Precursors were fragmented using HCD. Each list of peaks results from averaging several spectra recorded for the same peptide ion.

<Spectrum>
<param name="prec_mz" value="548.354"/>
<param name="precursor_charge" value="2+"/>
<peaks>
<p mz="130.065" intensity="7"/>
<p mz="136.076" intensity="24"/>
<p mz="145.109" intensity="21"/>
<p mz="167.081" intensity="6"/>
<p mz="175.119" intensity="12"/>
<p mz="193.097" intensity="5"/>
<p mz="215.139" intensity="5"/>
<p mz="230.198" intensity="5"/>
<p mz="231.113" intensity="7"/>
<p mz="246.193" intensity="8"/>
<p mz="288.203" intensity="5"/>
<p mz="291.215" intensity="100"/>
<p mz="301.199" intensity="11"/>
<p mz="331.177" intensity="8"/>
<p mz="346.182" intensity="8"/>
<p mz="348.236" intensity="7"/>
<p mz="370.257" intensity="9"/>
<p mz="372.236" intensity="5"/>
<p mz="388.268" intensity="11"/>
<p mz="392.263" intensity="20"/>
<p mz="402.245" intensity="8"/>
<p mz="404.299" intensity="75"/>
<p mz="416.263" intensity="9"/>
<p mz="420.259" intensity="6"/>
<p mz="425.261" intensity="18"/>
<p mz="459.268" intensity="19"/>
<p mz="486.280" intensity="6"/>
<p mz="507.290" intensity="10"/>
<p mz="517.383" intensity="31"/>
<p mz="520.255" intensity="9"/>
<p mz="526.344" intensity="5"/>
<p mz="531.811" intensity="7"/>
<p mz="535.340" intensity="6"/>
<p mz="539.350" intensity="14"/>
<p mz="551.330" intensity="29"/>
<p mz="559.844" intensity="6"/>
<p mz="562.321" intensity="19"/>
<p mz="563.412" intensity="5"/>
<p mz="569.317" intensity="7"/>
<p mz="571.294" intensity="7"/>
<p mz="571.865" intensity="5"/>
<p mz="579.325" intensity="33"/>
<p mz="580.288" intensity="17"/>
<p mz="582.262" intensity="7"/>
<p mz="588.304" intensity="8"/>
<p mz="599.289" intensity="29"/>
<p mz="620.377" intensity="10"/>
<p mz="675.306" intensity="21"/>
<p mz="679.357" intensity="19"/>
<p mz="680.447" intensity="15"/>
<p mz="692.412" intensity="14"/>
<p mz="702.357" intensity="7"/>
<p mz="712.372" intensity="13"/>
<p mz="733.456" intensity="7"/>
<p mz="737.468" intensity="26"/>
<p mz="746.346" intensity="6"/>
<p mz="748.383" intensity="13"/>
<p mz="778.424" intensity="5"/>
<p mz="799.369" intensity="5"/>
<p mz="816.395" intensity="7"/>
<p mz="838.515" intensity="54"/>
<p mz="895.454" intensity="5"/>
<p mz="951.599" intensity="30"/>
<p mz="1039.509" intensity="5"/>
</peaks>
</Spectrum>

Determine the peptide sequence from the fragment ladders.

The precursor, m/z 548.354 with charge state 2+, has neutral mass 1094.693 Da.

In the y series, reading runs from the C-terminus and begins at water plus a proton (19.018):
y1 291.215: +272.197 = K(+144.10)
y2 404.299: +113.084 = L/I
y3 517.383: +113.084 = L/I
y4 680.447: +163.064 = Y
y5 737.468: +57.021 = G
y6 838.515: +101.047 = T
Subtract the last y ion from the whole peptide (MH+): 257.19 = L/I with the terminal +144.10

b ions in order from the N-terminus, measured from a proton (1.007):
b? 416.263: +415.256 = residues not identified by this step
b? 579.325: +163.062 = Y
b? 692.412: +113.087 = L/I
Gap between the last b ion and the whole peptide (MH+, less water): 385.28 = a mass that would fit K(+144.10) + L/I

The peptide assignment is (itraq4)-ITGYIIK(itraq4), for which the calculated mass is 1094.694 Da. Note that the steps do not separate L from I.

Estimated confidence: 0.99
Explained peaks: imm Y 136.076 | tag ion 145.109 | a1 230.198 | y1 291.215 | a3 388.268 | y2 404.299 | b3 416.263 | y3 517.383 | prec-H2O^2+ 539.350 | a4 551.330 | b4 579.325 | y4 680.447 | b5 692.412 | y5 737.468 | y6 838.515